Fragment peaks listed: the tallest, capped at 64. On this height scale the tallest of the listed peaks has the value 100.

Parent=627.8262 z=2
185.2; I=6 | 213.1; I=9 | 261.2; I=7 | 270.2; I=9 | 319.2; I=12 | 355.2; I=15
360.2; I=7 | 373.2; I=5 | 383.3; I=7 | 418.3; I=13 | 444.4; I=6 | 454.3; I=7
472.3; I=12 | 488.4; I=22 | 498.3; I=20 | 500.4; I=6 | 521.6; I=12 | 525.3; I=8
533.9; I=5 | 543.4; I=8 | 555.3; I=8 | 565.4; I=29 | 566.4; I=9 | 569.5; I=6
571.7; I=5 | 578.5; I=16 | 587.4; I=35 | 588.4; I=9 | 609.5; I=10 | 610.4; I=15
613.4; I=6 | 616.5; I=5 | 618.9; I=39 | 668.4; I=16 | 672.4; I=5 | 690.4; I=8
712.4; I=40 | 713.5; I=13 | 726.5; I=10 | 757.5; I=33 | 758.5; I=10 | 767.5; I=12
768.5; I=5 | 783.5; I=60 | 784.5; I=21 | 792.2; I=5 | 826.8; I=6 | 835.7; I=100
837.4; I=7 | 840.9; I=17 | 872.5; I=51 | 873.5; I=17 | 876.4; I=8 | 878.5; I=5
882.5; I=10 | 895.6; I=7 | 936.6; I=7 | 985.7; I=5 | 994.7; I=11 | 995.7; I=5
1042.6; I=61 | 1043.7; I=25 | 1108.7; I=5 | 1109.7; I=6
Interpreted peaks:
ion	m/z
y_7	783.5
y_6	712.4
parent-H2O^2	618.9
y_5	565.4
y_7+i	784.5
b_4-H2O	355.2
y_6+i	713.5
y_4	418.3
y_3	319.2
b_5	472.3
y_8	882.5
y_5+i	566.4
b_6	543.4
b_6-H2O	525.3
b_7	690.4
y_7-H2O^2	383.3
b_5-H2O	454.3
b_8	837.4
b_9	936.6
a_5	444.4
b_4	373.2
b_7-H2O	672.4
Peptide: LGSDVAFFVSGR
Probability correct: 0.99
Calculated mass: 1253.6404 Da; Matched intensity: 35%; Bond coverage: 6 of 11; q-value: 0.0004; Order not fixed by the main ion series: L1-D4, S10-R12

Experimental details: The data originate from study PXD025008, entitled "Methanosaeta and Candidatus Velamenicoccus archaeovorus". Experimental condition: run type: fraction series; organism: Methanosaeta and Candidatus Velamenicoccus archaeovorus (enrichment culture); material: cells; medium: methanogenic medium with limonene as carbon source; extract: 10 000 S pellet (10kS cells); fraction: gel slice 01. Digestion enzyme: trypsin. Fragmentation: CID; instrument: LTQ Orbitrap Velos. Low-resolution MS/MS; allow 0.5 m/z on fragment masses.